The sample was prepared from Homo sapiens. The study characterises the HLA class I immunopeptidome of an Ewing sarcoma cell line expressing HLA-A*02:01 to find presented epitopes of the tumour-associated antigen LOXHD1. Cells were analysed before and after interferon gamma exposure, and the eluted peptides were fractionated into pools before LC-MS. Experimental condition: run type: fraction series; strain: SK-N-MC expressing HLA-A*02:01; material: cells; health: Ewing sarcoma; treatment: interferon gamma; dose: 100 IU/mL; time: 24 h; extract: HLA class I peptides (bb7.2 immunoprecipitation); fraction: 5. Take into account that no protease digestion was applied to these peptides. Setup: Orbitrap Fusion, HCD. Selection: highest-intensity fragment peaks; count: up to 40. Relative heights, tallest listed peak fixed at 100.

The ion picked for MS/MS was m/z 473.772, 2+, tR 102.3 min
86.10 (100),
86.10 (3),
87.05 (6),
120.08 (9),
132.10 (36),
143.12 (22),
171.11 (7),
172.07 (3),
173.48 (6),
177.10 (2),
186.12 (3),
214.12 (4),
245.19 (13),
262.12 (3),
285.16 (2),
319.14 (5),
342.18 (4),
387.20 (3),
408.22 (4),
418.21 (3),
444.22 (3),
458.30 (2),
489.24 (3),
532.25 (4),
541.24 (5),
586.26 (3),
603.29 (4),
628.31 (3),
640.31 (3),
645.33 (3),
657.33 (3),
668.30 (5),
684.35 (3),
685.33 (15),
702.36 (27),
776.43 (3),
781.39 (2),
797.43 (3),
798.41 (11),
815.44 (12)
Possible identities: {"GLNGFNVLL": 0.99}
Mods: none; Intensity explained: 86%; Bond coverage: 7 of 8; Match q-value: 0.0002; From protein: Transcription factor E2F7 (E2F7, Q96AV8); Location: 714-722; Measured neutral mass: 945.529 Da; Order not fixed by the main ion series: G1-L2
What each peak is: {"86.10": "Imm-L/I", "87.05": "Imm-N", "120.08": "Imm-F", "132.10": "y(1)+", "143.12": "a(2)+", "171.11": "b(2)+", "172.07": "internal NG", "186.12": "internal NV-CO", "214.12": "internal NV", "245.19": "y(2)+", "262.12": "internal FN", "285.16": "b(3)+", "319.14": "internal NGF", "342.18": "b(4)+", "418.21": "internal GFNV", "458.30": "y(4)+", "489.24": "b(5)+", "586.26": "b(6)-NH3+", "603.29": "b(6)+", "684.35": "b(7)-H2O+", "685.33": "b(7)-NH3+", "702.36": "b(7)+", "776.43": "y(7)+", "797.43": "b(8)-H2O+", "798.41": "b(8)-NH3+", "815.44": "b(8)+"}